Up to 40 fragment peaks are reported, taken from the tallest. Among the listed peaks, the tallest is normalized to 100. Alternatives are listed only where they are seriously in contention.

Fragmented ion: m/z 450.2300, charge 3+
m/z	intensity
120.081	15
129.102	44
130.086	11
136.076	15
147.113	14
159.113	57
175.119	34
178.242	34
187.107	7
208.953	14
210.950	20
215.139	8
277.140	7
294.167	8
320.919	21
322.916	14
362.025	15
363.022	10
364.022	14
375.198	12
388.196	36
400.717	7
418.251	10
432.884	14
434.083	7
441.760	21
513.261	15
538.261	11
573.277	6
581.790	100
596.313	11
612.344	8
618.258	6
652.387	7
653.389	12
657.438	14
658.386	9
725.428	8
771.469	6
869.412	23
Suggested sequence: SVHRPSFYAER (prob. 99%)
Monoisotopic mass: 1347.6684 Da
Matched intensity: 48%
Bond coverage: 6 of 10
Precursor neutral mass: 1347.668 Da
Specificity: one end was not made by the enzyme
Order not fixed by the main ion series: S1-V2, P5-F7, A9-E10
Assigned peaks:
120.081	15	F immonium
129.102	44	unknown
130.086	11	unknown
136.076	15	Y immonium
147.113	14	unknown
159.113	57	a2
175.119	34	y1
178.242	34	unknown
187.107	7	b2
208.953	14	unknown
210.950	20	unknown
215.139	8	unknown
277.140	7	unknown
294.167	8	internal-HR
320.919	21	unknown
322.916	14	unknown
362.025	15	unknown
363.022	10	unknown
364.022	14	unknown
375.198	12	y3
388.196	36	y9+++
400.717	7	unknown
418.251	10	unknown
432.884	14	unknown
434.083	7	unknown
441.760	21	unknown
513.261	15	y8++
538.261	11	y4
573.277	6	y9-NH3++
581.790	100	y9++
596.313	11	unknown
612.344	8	unknown
618.258	6	unknown
652.387	7	unknown
653.389	12	unknown
657.438	14	unknown
658.386	9	unknown
725.428	8	unknown
771.469	6	unknown
869.412	23	y7

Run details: Species of origin: Homo sapiens. The study asks whether post-translational modifications of soluble and aggregated tau distinguish Alzheimer's disease, 4R-tauopathies and 3R-tauopathies. Post mortem cortex from Alzheimer's disease, corticobasal degeneration, Pick's disease, frontotemporal lobar degeneration and non-demented control donors was split into sarkosyl-soluble and sarkosyl-insoluble fractions. These were analysed by untargeted and targeted LC-MS/MS. Recorded for this sample: material: post mortem brain cortex. Protease: trypsin. Recorded with HCD fragmentation (instrument: Orbitrap Fusion Lumos).